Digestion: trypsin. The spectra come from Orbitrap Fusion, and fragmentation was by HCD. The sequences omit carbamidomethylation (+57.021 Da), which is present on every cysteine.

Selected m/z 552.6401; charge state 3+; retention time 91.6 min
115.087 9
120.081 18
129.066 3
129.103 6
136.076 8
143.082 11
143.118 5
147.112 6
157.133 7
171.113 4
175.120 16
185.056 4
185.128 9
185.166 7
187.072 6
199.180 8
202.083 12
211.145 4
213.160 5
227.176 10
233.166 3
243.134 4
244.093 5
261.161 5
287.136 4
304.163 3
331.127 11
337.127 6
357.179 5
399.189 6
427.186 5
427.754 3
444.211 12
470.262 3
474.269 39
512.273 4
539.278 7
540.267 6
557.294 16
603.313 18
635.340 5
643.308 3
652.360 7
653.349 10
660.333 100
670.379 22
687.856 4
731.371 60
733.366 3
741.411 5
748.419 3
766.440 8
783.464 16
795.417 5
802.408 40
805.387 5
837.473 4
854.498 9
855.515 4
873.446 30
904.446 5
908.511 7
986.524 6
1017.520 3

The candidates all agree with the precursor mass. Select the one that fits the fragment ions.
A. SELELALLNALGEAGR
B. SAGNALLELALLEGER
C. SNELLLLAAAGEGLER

Choice C, SNELLLLAAAGEGLER. Matched b and y ions by option: 1 for A, 3 for B and 16 for C.

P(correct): 99%
Ions assigned:
int. AA-28 115.09
int. AG 129.07
int. AA 143.08
int. GL-28 143.12
int. LA-28 157.13
int. GL 171.11
y(1) 175.12
b(2)-17 185.06
int. LA 185.13
int. GE 187.07
int. LL-28 199.18
b(2) 202.08
int. LL 227.18
int. EL 243.13
int. NE 244.09
y(2)-17 287.14
y(2) 304.16
b(3) 331.13
int. NEL 357.18
b(4)-17 427.19
b(4) 444.21
int. NELL 470.26
y(4) 474.27
b(5)-17 540.27
b(5) 557.29
y(5) 603.31
y(6)-17 643.31
b(6)-17 653.35
y(6) 660.33
b(6) 670.38
y(7) 731.37
b(7)-17 766.44
b(7) 783.46
y(8) 802.41
b(8)-17 837.47
b(8) 854.50
y(9) 873.45
b(9)-17 908.51
y(10) 986.52